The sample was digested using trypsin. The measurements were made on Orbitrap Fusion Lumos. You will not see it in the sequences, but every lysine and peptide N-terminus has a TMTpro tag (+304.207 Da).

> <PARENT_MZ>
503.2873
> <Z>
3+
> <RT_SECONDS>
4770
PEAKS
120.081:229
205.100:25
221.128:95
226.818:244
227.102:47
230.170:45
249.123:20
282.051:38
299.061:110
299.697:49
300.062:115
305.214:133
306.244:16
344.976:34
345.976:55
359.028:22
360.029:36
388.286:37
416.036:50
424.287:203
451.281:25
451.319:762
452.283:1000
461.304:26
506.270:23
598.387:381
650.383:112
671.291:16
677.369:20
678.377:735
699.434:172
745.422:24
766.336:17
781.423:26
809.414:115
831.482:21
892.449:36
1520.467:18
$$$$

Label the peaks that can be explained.
mz,ion
451.319,y(1) +K
598.387,y(2) +F
299.697,y(2)^2
699.434,y(3) +T
452.283,b(1) +F
678.377,b(3) +PE
809.414,b(4) +M
892.449,b(5)-18
424.287,a(1)
650.383,a(3)
781.423,a(4)
221.128,int TF-28
227.102,int PE
249.123,int TF
120.081,imm. F
305.214,cleaved tag

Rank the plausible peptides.
1. FPEMTFK | highly likely, 95%

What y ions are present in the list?
y1, y2 and y3.

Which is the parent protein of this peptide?
Putative exported protein (Bd3088, Q6MIR2), residues 98 to 104.

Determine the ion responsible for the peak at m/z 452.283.
m/z 452.283 is assigned as b(1), that is, the first residue (F), charge 1+.

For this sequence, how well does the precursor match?
Theoretical m/z = 503.2873, thus error = -0.1 ppm.